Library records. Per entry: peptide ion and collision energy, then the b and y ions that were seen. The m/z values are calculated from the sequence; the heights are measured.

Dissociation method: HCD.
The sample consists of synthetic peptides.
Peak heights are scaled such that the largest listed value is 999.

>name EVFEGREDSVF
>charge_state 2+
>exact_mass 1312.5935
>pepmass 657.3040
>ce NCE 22
#	mass/charge	Intensity	Ion
1	166.086	999	y1
2	229.118	470	b2
3	265.155	220	y2
4	352.187	30	y3
5	376.187	90	b3
6	469.714	10	y8++
7	481.714	20	b8++
8	505.229	70	b4
9	525.230	380	b9++
10	543.249	430	y9++
11	574.765	270	b10++
12	592.783	30	y10++
13	718.352	40	b6
14	752.357	30	y6
15	809.379	380	y7
16	847.394	20	b7
17	938.421	350	y8
18	962.421	110	b8
19	1049.453	729	b9
20	1085.490	949	y9
21	1148.522	769	b10
22	1184.558	20	y10

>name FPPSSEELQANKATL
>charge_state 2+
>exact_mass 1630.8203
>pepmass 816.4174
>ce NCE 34
#	mass/charge	Intensity	Ion
1	132.102	70	y1
2	233.150	180	y2
3	245.128	719	b2
4	342.181	70	b3
5	429.213	60	b4
6	432.282	240	y4
7	546.325	140	y5
8	617.362	200	y6
9	694.357	140	y13++
10	742.883	719	y14++
11	745.420	90	y7
12	774.330	70	b7
13	858.504	100	y8
14	887.415	120	b8
15	987.547	90	y9
16	1015.473	120	b9
17	1086.510	80	b10
18	1200.553	50	b11
19	1203.622	130	y11
20	1290.654	110	y12
21	1387.706	999	y13

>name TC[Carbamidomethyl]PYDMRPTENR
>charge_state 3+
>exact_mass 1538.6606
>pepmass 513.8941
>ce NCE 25
#	mass/charge	Intensity	Ion
1	262.086	140	b2
2	289.162	20	y2
3	452.227	90	y7++
4	509.740	10	y8++
5	591.272	20	y9++
6	639.798	999	y10++
7	719.814	10	y11++

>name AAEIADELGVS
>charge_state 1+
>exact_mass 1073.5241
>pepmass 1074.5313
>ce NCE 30
#	mass/charge	Intensity	Ion
1	143.081	240	b2
2	272.124	999	b3
3	375.224	50	y4
4	385.208	709	b4
5	456.245	330	b5
6	571.272	470	b6
7	700.315	679	b7
8	813.399	140	b8
9	870.420	280	b9
10	969.489	40	b10

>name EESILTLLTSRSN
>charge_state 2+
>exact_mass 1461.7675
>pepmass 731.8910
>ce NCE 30
#	mass/charge	Intensity	Ion
1	133.061	30	y1
2	220.093	50	y2
3	259.092	190	b2
4	346.124	210	b3
5	376.194	90	y3
6	459.209	130	b4
7	463.226	180	y4
8	564.274	609	y5
9	572.293	30	b5
10	673.340	20	b6
11	677.358	689	y6
12	790.442	480	y7
13	891.489	999	y8
14	1004.573	699	y9
15	1117.658	90	y10
16	1204.690	180	y11
17	1243.689	30	b11